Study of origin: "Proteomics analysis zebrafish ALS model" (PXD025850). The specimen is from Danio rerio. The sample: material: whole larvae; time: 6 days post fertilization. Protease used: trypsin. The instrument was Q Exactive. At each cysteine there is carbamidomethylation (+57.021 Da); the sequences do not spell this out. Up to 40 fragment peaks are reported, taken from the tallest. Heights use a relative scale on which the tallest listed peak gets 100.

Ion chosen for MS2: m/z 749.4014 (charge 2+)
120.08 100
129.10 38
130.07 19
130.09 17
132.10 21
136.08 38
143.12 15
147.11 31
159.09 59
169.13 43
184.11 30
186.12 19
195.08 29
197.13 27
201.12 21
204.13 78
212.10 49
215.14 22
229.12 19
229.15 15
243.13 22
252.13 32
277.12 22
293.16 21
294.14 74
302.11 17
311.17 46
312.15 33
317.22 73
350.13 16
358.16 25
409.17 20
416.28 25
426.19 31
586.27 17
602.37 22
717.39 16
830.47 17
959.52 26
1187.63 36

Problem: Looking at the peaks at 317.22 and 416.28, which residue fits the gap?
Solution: The match is valine (V): gap 99.06, residue mass 99.07.

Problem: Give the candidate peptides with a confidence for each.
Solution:
* NPVDLELDWVLGK - near certain, 99%

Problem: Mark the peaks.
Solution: y1-H2O 129.10, y1-NH3 130.09, y1 147.11, imm W 159.09, int PV-CO 169.13, a2 184.11, y2-H2O 186.12, b2-NH3 195.08, int PV 197.13, int DL-CO 201.12, y2 204.13, b2 212.10, int LE-CO 215.14, int DL 229.12, int LE 243.13, b3-H2O 293.16, b3-NH3 294.14, int DW 302.11, b3 311.17, int PVD 312.15, y3 317.22, int DLE 358.16, b4-NH3 409.17, y4 416.28, b4 426.19, y5 602.37, y6 717.39, y7 830.47, y8 959.52, y10 1187.63

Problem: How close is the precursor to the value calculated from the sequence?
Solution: Against the calculated m/z of 749.4010, the error is +0.5 ppm.

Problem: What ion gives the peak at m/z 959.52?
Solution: The ion at m/z 959.52 is y8, corresponding to the last 8 residues (ELDWVLGK), charge 1+.

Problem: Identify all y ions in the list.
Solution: y1, y2, y3, y4, y5, y6, y7, y8 and y10.